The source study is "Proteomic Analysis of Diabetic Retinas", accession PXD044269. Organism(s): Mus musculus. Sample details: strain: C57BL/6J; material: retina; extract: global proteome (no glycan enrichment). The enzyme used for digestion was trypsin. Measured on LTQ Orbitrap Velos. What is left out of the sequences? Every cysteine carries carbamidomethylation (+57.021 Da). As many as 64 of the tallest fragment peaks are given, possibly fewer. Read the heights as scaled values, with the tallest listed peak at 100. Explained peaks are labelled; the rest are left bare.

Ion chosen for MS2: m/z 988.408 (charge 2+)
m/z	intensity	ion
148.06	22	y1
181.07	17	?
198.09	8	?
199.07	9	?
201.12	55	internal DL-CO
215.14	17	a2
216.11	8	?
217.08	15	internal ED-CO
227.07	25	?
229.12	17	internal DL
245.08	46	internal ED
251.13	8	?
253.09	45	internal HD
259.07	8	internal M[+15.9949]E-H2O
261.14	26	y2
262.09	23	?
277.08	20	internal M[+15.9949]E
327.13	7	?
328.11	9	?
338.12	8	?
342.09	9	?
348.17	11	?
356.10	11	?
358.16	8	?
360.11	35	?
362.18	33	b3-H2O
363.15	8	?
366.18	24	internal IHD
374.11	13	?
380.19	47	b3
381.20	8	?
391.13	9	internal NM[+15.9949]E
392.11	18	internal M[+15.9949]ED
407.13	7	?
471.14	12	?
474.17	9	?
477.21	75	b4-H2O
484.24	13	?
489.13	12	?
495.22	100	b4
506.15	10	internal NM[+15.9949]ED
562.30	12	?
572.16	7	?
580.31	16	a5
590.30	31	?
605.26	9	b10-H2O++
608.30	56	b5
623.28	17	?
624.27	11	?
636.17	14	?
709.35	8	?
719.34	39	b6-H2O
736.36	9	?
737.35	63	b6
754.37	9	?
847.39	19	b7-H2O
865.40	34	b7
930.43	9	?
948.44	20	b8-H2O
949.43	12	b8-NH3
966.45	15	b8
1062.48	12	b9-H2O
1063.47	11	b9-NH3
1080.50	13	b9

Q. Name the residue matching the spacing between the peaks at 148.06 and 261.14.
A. The peaks are 113.08 apart, matching leucine or isoleucine (L/I) with residue mass 113.08.

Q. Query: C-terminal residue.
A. Glutamate, E.

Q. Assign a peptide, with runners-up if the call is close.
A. {"EIHDLEQTNM[+15.9949]EDEDIE": "very high"}